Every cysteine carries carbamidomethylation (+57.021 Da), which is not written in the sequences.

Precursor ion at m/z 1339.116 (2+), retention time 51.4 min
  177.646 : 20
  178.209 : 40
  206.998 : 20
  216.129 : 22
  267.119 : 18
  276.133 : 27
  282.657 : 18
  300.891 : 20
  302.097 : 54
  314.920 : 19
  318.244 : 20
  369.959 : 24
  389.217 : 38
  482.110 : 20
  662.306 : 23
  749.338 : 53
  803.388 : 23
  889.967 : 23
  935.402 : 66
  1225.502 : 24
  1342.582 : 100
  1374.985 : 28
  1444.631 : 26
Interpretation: DGEIFQLVFNATPFYGESGGQTGDK (90%)
Modified residues: none; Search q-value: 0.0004; Protein: Alanine--tRNA ligase (alaS, A5FIP9); Location: 493-517; Taxon: Flavobacterium johnsoniae
Identified fragments: 276.133 int. FQ; 302.097 b3; 389.217 int. IFQ; 662.306 y7; 749.338 y8; 803.388 b7; 935.402 y10; 1342.582 y13

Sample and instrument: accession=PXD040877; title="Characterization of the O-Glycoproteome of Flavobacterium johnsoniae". Sample source (organism): Flavobacterium johnsoniae UW101. Sample details: strain: UW101; material: soluble fraction; extract: SDS-PAGE gel bands, trypsin digest. Enzyme: trypsin. MS used: Orbitrap Fusion Lumos.